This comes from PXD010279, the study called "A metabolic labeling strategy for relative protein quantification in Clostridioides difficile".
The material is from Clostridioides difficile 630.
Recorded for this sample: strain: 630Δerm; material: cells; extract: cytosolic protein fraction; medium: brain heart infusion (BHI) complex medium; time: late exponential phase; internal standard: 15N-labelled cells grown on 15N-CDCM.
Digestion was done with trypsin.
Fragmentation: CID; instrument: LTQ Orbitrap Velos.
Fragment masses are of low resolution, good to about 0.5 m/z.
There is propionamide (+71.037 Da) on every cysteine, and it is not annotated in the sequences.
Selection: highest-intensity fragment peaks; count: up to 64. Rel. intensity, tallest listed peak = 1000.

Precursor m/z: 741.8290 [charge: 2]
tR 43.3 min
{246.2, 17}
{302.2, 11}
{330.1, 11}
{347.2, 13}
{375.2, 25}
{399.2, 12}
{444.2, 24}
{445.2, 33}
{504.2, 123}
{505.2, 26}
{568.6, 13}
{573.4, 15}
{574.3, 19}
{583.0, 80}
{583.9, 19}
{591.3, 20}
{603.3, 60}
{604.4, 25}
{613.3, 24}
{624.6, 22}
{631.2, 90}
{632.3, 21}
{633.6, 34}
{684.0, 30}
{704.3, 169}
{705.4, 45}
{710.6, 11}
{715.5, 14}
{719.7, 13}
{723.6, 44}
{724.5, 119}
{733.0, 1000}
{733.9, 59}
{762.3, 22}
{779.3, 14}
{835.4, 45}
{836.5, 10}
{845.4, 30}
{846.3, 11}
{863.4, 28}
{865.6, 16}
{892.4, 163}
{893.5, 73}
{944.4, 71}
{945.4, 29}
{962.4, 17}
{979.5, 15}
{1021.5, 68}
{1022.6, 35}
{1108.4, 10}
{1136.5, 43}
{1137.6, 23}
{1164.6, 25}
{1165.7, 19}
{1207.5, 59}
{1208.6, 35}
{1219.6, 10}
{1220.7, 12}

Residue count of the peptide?
Number of residues: 13.

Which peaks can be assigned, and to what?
{"246.2": "y2", "375.2": "y3", "504.2": "y4", "603.3": "y5", "704.3": "y6", "835.4": "y7", "892.4": "y8", "1021.5": "y9", "1136.5": "y10", "1207.5": "y11", "591.3": "b5", "779.3": "b7", "444.2": "b4-18", "445.2": "b4-17", "631.2": "b6-17", "762.3": "b7-17", "863.4": "b8-17", "733.0": "precursor-18(2+)", "505.2": "y4+i", "632.3": "b6-17+i", "705.4": "y6+i", "836.5": "y7+i", "893.5": "y8+i", "1022.6": "y9+i", "1137.6": "y10+i", "1208.6": "y11+i"}

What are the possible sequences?
QFADEGMTVEEAR (confidence 99%)

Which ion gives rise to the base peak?
That peak, m/z 733.0, is precursor-18(2+): the whole peptide after loss of water.

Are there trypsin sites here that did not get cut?
No site was missed.

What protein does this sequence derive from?
4-hydroxyphenylacetate decarboxylase glycyl radical subunit (hpdB, Q18CP5), residues 488 to 500.

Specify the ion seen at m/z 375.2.
That's y3 at m/z 375.2, in other words the last 3 residues (EAR), charge 1+.